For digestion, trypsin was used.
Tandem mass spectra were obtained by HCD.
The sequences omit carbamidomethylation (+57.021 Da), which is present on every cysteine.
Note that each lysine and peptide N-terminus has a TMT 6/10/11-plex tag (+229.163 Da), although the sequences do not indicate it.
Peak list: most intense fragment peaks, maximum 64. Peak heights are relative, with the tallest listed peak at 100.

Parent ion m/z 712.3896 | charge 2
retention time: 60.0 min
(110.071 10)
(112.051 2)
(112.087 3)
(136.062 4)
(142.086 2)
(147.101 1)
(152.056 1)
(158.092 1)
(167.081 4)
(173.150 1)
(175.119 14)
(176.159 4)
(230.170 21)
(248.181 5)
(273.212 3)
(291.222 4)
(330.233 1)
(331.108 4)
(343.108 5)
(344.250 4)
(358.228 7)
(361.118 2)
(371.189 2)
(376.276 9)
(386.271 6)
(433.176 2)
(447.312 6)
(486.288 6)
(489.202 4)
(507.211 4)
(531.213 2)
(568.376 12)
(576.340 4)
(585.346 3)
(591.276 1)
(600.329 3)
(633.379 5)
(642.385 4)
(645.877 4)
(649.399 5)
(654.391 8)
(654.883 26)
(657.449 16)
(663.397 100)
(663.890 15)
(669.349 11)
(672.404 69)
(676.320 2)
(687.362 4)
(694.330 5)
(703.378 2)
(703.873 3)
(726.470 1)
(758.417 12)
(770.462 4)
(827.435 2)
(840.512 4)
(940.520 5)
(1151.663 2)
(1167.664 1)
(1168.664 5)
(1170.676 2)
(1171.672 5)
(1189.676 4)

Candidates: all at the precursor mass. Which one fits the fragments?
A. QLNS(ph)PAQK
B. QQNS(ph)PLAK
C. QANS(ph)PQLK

B (QQNS(ph)PLAK).

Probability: 0.99
Assigned peaks: 230.17 is intact tag, 330.23 is a1+, 358.23 is b1+, 376.28 is y1+, 447.31 is y2+, 486.29 is b2+, 600.33 is b3+, 657.45 is y4+, 663.40 is p-H3PO4++, 669.35 is b4-H3PO4+, 703.38 is p-H2O++, 703.87 is p-NH3++, 726.47 is y5-H3PO4+, 840.51 is y6-H3PO4+